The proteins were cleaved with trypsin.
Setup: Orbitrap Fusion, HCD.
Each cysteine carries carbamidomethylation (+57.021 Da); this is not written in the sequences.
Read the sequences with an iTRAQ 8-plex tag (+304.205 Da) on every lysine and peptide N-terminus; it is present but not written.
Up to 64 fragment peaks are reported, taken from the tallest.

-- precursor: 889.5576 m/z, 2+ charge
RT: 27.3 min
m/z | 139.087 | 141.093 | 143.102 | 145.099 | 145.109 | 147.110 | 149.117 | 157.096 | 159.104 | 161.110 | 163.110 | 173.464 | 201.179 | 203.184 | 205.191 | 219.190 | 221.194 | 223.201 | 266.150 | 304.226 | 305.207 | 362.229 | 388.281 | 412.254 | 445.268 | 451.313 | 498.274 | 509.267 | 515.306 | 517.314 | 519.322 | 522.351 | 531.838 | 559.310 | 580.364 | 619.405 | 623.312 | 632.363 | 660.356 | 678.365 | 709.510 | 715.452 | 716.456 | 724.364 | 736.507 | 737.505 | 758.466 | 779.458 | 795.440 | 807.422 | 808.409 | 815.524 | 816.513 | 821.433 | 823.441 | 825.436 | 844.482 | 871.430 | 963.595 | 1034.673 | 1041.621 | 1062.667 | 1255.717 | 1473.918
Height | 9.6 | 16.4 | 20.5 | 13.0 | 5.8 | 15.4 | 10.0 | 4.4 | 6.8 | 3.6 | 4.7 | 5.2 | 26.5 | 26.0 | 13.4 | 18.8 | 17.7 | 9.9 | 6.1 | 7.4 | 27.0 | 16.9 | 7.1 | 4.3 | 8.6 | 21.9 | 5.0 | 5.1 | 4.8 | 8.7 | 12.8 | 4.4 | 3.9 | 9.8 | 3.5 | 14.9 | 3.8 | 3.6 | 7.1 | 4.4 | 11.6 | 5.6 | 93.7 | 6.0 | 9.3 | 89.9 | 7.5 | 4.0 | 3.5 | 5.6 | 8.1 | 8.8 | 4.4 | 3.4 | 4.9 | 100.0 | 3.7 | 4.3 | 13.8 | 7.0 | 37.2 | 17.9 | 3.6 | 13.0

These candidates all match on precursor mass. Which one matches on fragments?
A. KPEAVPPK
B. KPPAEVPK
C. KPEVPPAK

C = KPEVPPAK.

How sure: 90%
Fragment ions: 716.456 (y4), 737.505 (b1), 1041.621 (y7), 451.313 (y1), 1062.667 (b4), 619.405 (y3), 963.595 (b3), 709.510 (a1), 815.524 (y5), 1034.673 (a4), 266.150 (PPA internal), 522.351 (y2), 531.838 (b4^2), 580.364 (b5^2)